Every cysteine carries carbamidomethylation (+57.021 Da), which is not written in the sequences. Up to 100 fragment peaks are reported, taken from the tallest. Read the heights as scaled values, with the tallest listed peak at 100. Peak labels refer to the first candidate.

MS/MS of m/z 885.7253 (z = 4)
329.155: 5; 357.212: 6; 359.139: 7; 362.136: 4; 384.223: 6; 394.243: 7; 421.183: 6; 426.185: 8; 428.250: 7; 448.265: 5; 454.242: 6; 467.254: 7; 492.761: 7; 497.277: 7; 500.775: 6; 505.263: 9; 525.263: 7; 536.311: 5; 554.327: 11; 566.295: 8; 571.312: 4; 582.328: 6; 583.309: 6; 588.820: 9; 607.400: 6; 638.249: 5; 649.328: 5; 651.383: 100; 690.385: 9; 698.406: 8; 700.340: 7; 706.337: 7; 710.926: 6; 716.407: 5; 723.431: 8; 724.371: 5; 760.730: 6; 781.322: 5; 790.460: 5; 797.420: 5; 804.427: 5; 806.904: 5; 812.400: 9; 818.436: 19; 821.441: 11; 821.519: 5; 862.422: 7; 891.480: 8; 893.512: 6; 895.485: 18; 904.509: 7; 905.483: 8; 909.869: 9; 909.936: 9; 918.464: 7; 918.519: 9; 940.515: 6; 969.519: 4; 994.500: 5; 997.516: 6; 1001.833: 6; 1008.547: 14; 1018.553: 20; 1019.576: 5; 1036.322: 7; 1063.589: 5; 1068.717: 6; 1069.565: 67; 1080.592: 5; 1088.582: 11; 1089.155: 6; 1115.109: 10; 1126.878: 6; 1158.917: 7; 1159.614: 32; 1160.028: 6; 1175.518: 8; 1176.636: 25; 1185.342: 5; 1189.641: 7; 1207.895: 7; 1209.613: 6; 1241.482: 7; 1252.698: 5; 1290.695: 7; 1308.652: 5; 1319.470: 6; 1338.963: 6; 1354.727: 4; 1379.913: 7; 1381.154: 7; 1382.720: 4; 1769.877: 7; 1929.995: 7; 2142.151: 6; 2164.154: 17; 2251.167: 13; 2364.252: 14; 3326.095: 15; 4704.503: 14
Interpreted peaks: no ion series assigned
Proposed peptide: unassigned
Precursor neutral mass: 3538.872 Da

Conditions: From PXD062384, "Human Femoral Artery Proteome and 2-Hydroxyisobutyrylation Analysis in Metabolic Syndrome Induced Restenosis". The biological source of the sample is Homo sapiens. Protease for the digest: trypsin. The peptides were measured on timsTOF Pro. Processing: isotope clusters collapsed and converted to charge 1; other peaks left as measured.